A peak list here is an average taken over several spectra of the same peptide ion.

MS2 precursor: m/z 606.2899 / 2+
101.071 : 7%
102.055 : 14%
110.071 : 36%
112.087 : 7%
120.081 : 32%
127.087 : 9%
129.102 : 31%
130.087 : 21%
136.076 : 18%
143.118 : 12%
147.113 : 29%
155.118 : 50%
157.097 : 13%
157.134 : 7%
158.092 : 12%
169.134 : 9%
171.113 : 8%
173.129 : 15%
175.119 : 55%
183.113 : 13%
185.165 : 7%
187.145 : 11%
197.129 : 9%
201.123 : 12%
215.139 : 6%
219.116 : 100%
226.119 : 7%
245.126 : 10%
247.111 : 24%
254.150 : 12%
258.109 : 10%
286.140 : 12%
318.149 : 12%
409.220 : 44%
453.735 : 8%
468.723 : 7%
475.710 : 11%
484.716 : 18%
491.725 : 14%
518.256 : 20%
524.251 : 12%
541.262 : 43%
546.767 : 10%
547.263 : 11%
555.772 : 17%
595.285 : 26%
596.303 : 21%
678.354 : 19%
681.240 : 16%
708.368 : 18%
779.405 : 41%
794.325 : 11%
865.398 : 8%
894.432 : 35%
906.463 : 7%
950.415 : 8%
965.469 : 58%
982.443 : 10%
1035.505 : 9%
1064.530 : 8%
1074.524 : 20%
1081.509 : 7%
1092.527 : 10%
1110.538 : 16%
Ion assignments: a2 (219.116); y9 (965.469); y1 (175.119); y3 (409.220); y7 (779.405); y8 (894.432); Imm-F (120.081); y5 (595.285); b2 (247.111); y6 (708.368); b2-CH4SO (183.113); b3 (318.149); y1-NH3 (158.092); internal VAD (286.140); internal VA-CO (143.118); y4 (524.251); b3-CH4SO (254.150); internal ADA (258.109); y2-NH3 (245.126); internal VA (171.113); y10 (1064.530); Imm-R-NH3 (112.087)
Possible identities:
1. M[Oxidation]VADALADFSR | 99%
Chemical formula: C51H82N14O18S
Cleavages seen: 9 of 10
Source protein: Enterobactin synthase component B (entB, P0ADI4)
Location: 173-183
Organism: Escherichia coli

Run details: The sample was sourced from Escherichia coli. Fragmented by HCD.